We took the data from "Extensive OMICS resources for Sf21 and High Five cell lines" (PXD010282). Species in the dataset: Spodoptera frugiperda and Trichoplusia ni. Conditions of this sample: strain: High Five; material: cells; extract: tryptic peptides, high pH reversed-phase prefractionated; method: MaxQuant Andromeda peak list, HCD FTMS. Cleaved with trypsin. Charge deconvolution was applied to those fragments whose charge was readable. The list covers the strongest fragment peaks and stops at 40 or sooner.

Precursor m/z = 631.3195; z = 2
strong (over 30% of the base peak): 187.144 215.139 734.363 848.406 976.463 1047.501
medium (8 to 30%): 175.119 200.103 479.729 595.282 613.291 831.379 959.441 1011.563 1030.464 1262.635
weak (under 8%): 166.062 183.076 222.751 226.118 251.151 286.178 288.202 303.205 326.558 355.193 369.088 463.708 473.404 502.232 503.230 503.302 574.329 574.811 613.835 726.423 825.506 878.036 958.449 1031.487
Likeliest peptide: TLAQNCGANTIR
Certainty: confident, 99%
Modifications: none
Formula: C50H88N18O18S
Precursor mass error: -0.0 ppm
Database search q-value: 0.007
Residues the ladder does not order: T1-L2, C6-G7, A8-T10
Interpreted peaks: 175.12 (y1) | 187.14 (a2) | 200.10 (internal AQ) | 215.14 (b2) | 286.18 (b3) | 288.20 (y2) | 479.73 (y9-H2O²⁺) | 574.33 (y5) | 734.36 (y7) | 831.38 (y8-NH3) | 848.41 (y8) | 958.45 (y9-H2O) | 959.44 (y9-NH3) | 976.46 (y9) | 1047.50 (y10)